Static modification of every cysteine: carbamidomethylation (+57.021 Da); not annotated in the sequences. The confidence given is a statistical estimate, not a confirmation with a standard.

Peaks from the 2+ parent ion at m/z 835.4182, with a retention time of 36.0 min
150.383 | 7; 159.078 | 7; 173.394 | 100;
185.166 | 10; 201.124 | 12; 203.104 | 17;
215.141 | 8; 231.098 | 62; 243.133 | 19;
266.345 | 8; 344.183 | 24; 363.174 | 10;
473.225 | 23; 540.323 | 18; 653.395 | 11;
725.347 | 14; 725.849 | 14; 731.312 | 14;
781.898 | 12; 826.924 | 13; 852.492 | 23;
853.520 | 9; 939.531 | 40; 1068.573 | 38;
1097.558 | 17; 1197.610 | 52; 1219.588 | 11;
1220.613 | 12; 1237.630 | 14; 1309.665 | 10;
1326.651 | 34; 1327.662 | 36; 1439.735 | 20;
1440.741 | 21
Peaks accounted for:
y(5)	540.323
y(6)	653.395
y(8)	852.492
y(9)	939.531
y(10)	1068.573
y(11)	1197.610
y(12)	1326.651
y(13)	1439.735
b(2)	231.098
b(3)	344.183
b(4)	473.225
b(6)	731.312
b(13)-H2O^2	725.347
b(13)-NH3^2	725.849
b(14)-H2O^2	781.898
a(2)	203.104
SA internal	159.078
LS internal	201.124
EL-CO internal	215.141
EL internal	243.133
y(12) M+1	1327.662
y(13) M+1	1440.741
Best match: TELEEESAQLHLSIA
Confidence: 99%
Modifications: none
Theoretical neutral mass: 1668.8206 Da
Error: +0.7 ppm
Share of listed intensity explained: 70%
Cleavages seen: 8 of 14
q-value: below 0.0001
Measured neutral mass: 1668.822 Da
Peptide ends: one end was not made by the enzyme
Order not fixed by the main ion series: T1-E2, A8-Q9, H11-A15

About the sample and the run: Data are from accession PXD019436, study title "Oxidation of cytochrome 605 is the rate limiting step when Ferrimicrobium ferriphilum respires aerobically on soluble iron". Sample origin: Ferrimicrobium acidiphilum DSM 19497. The sample: run type: fraction series; strain: DSM 19497; material: cells; fraction: basic reverse phase fraction 05. Proteolysis: trypsin. Instrument and fragmentation method: Orbitrap Fusion, HCD.